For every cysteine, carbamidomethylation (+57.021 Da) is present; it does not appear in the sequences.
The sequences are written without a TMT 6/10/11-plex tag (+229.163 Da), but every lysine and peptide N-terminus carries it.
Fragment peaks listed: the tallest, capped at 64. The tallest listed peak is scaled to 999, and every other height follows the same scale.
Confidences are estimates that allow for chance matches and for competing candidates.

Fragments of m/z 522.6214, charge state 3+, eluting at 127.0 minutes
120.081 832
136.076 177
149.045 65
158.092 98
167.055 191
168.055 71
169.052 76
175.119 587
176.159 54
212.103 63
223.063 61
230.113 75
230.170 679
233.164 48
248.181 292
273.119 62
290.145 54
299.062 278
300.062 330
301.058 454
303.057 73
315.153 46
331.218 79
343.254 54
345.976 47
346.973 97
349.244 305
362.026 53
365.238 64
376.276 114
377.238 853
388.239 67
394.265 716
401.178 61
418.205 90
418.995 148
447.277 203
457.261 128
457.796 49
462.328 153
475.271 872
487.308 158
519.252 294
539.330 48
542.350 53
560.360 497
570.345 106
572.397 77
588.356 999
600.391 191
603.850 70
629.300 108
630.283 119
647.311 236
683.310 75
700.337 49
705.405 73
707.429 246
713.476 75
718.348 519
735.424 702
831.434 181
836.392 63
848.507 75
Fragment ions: [(175.119, "y1"), (290.145, "y2"), (418.205, "y3"), (519.252, "y4"), (647.311, "y5"), (718.348, "y6"), (831.434, "y7"), (331.218, "b1"), (388.239, "b2"), (475.271, "b3"), (588.356, "b4"), (735.424, "b5"), (848.507, "b6"), (158.092, "y1-NH3"), (273.119, "y2-NH3"), (401.178, "y3-NH3"), (629.300, "y5-H2O"), (630.283, "y5-NH3"), (315.153, "y5-H2O^2"), (700.337, "y6-H2O"), (457.261, "b3-H2O"), (570.345, "b4-H2O"), (447.277, "a3"), (560.360, "a4"), (707.429, "a5"), (212.103, "int. QT-H2O"), (230.113, "int. QT"), (120.081, "imm. F"), (230.170, "whole tag")]
Assignment: TGSIFLAQTQDR
Match confidence: 99%
Calculated monoisotopic mass: 1564.8412 Da; Precursor mass error: +0.7 ppm; Backbone bonds with an ion: 11 of 11; From protein: Pyruvate dehydrogenase phosphatase regulatory subunit, mitochondrial (PDPR, Q8NCN5); Measured neutral mass: 1564.842 Da; Order not shown by the fragments: none

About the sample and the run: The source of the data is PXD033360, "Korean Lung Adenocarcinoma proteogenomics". The material is from Homo sapiens. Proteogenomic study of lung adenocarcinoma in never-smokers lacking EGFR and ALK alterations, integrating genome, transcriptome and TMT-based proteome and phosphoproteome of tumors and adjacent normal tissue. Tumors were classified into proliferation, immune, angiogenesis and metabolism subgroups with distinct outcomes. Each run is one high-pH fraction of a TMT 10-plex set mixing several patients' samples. Sample conditions: material: lung tissue; clinical group: never-smoker lung adenocarcinoma without EGFR or ALK alteration; extract: tryptic peptides, high-pH reversed-phase fraction, global proteome; fraction: 6. Cleavage enzyme: trypsin. Instrument: Q Exactive, HCD.